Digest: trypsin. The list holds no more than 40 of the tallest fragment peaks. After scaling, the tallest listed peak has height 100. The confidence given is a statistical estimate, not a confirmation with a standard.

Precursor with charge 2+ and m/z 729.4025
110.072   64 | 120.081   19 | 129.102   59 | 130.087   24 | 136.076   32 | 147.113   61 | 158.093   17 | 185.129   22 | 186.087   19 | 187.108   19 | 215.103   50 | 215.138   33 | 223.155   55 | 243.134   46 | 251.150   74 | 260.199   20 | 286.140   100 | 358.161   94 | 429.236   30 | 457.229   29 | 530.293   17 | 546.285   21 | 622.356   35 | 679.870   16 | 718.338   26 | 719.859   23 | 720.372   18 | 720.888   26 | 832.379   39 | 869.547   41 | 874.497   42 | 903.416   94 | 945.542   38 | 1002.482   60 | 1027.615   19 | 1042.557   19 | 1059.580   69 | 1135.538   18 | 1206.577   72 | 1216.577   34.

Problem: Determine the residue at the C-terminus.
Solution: Residue: lysine (K).

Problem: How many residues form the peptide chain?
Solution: Residues: 14.

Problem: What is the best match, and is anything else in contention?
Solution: VDALNAANDKSVIK [very high]

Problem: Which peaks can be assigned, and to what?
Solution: 147.113 is y1 | 260.199 is y2 | 874.497 is y8 | 945.542 is y9 | 1059.580 is y10 | 530.293 is y10²⁺ | 622.356 is y12²⁺ | 679.870 is y13²⁺ | 215.103 is b2 | 286.140 is b3 | 129.102 is y1-H2O | 130.087 is y1-NH3 | 429.236 is y8-NH3²⁺ | 1042.557 is y10-NH3 | 187.108 is a2 | 720.888 is parent-NH3²⁺